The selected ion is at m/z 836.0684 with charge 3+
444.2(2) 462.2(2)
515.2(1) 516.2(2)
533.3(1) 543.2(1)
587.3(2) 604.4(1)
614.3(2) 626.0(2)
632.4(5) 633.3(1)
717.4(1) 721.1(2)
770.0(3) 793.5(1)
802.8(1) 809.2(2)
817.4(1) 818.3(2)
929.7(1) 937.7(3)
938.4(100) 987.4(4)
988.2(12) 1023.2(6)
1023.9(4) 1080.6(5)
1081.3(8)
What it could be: {"AGAFDAVPC[Propionamide]YHWSAGGKGSVDLAR": "35%"}
Matched peaks:
444.2(2)[b5-H2O] 462.2(2)[?]
515.2(1)[?] 516.2(2)[?]
533.3(1)[?] 543.2(1)[?]
587.3(2)[?] 604.4(1)[?]
614.3(2)[?] 626.0(2)[?]
632.4(5)[b7] 633.3(1)[b7 isotope]
717.4(1)[?] 721.1(2)[?]
770.0(3)[y21³⁺] 793.5(1)[?]
802.8(1)[?] 809.2(2)[?]
817.4(1)[?] 818.3(2)[?]
929.7(1)[?] 937.7(3)[?]
938.4(100)[y17²⁺] 987.4(4)[y18²⁺]
988.2(12)[?] 1023.2(6)[y19²⁺]
1023.9(4)[?] 1080.6(5)[y20²⁺]
1081.3(8)[?]

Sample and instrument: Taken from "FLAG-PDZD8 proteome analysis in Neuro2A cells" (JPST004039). The sample was sourced from Mus musculus. Sample details: strain: Neuro2A; material: cells; extract: anti-FLAG immunoprecipitate. Peptides were produced with trypsin as the protease. MS/MS acquired on LTQ Orbitrap. Fragment tolerance: 0.5 m/z.